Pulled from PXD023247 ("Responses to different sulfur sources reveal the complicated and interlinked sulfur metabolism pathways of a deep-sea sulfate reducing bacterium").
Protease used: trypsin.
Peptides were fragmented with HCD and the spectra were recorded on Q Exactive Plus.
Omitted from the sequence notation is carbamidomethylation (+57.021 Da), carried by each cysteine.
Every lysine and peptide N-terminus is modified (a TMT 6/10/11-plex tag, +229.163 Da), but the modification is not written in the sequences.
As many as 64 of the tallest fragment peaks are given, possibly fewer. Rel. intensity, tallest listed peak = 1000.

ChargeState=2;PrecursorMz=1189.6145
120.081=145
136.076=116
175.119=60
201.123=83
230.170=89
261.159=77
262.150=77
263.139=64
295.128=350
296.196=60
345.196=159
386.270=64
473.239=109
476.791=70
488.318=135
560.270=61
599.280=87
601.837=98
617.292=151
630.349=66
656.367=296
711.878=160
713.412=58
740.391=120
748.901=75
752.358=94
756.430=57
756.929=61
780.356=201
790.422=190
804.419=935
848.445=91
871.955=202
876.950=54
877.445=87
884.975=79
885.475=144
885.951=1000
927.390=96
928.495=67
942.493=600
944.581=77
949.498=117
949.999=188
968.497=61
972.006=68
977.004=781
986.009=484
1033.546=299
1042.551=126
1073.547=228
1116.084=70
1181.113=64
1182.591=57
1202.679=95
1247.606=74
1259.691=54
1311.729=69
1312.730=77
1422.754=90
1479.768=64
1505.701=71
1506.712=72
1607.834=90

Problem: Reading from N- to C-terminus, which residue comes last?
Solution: That is glutamate (E).

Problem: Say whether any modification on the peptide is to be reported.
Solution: No modification to report.

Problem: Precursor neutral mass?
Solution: 2377.214 Da, which is the difference m/z − 1.00728 multiplied by 2.

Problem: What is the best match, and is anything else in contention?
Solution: DKLEEEGYGQYLSLFE - near certain

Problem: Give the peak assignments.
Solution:
120.081: imm. F
136.076: imm. Y
201.123: internal-LS
230.170: cleaved tag
261.159: internal-LF
295.128: y2
345.196: b1
711.878: b8²⁺
740.391: b9²⁺
804.419: b10²⁺
876.950: b11-H2O²⁺
877.445: b11-NH3²⁺
885.951: b11²⁺
942.493: b12²⁺
944.581: b4
977.004: b13-H2O²⁺
986.009: b13²⁺
1033.546: b14-H2O²⁺
1042.551: b14²⁺
1116.084: b15²⁺
1259.691: b7
1422.754: b8
1479.768: b9
1607.834: b10
Probably mixed in: RPNLLEMLDLSQEEYSTDEPQSSADLLSR [z=3] - y1 175.119, y2 262.150, y4 488.318, y8 848.445, b9 1311.729, y14 1505.701